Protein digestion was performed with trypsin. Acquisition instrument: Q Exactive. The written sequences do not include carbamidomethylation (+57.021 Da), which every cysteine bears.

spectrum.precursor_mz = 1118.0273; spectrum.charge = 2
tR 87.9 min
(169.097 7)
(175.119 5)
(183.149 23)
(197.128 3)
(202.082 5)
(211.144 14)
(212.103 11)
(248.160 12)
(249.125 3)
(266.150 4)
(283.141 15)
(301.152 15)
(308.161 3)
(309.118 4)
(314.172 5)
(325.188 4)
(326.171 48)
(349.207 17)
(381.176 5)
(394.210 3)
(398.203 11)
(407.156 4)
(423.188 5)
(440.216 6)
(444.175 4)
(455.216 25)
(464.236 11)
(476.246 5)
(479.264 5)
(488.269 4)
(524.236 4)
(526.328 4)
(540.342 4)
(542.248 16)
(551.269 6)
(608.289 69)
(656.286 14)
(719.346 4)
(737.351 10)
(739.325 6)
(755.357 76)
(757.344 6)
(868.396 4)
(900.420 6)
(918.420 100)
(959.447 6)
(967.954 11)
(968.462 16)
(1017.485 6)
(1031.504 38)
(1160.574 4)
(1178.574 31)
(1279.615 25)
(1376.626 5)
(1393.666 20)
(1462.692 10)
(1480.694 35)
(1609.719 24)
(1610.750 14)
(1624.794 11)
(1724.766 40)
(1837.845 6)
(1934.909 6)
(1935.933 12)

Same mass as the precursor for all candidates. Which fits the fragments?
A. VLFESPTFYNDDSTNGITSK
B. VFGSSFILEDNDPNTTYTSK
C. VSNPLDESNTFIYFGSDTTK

Choice C, VSNPLDESNTFIYFGSDTTK.

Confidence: near certain
Peak annotations: 169.097 (b2-H2O), 183.149 (internal PL-CO), 202.082 (internal SN), 211.144 (internal PL), 212.103 (internal NP), 248.160 (y2), 249.125 (internal TF), 283.141 (b3-H2O), 301.152 (b3), 325.188 (internal NPL), 326.171 (internal PLD), 349.207 (y3), 381.176 (b4-NH3), 398.203 (b4), 407.156 (internal FGSD), 440.216 (internal NPLD), 455.216 (internal PLDE), 464.236 (y4), 542.248 (internal PLDES), 551.269 (y5), 608.289 (y6), 656.286 (internal PLDESN), 737.351 (b7-H2O), 755.357 (b7), 918.420 (y8), 959.447 (y17-NH3^2+), 967.954 (y17^2+), 968.462 (y17^2+ iso1), 1031.504 (y9), 1178.574 (y10), 1279.615 (y11), 1376.626 (y12-NH3), 1393.666 (y12), 1462.692 (b13-H2O), 1480.694 (b13), 1610.750 (b14-NH3), 1724.766 (y15), 1837.845 (y16), 1934.909 (y17)